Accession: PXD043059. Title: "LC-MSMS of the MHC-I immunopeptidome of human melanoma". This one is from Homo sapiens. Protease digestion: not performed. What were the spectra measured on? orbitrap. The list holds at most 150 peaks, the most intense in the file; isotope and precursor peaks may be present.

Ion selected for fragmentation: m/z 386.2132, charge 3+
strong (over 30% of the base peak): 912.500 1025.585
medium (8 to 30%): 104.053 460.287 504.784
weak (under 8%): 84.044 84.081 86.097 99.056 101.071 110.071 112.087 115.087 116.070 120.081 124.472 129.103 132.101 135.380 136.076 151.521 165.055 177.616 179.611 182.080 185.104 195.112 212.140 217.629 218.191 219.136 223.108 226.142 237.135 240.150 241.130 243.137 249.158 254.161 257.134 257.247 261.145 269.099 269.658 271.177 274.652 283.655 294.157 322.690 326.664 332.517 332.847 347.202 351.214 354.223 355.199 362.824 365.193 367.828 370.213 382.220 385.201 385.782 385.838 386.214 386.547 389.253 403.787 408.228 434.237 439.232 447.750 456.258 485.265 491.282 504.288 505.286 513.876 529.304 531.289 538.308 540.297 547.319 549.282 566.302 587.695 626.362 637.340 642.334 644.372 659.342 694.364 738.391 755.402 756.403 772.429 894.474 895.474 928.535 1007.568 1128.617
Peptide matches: {"MPRQPSATRL": 0.99}
Modifications: none
Molecular formula: C48H85N17O14S
Calculated monoisotopic mass: 1155.6183 Da
Intensity explained: 69%
Bond coverage: 8 of 9
Measured neutral mass: 1155.618 Da
Order not fixed by the main ion series: T8-R9
Ion assignments: 1025.585: y9+; 104.053: immonium M; 460.287: y4+; 504.784: y9-NH3++; 386.214: prec+++; 928.535: y8+; 547.319: y5+; 644.372: y6+; 254.161: internal-PR; 504.288: y9-H2O++; 382.220: internal-PRQ; 772.429: y7+; 86.097: immonium L/I; 389.253: y3+; 1007.568: y9-H2O+; 456.258: y8-NH3++; 566.302: internal-PRQPS; 386.547: prec+++ iso1; 322.690: y6++; 755.402: y7-NH3+; 271.177: y2-NH3+; 505.286: y9-NH3++ iso1; 84.044: immonium Q-NH3; 637.340: internal-PRQPSA; 257.134: b4++; 112.087: immonium R-NH3; 626.362: y6-H2O+; 529.304: y5-H2O+; 132.101: y1+; 101.071: immonium Q; 756.403: y7-NH3+ iso1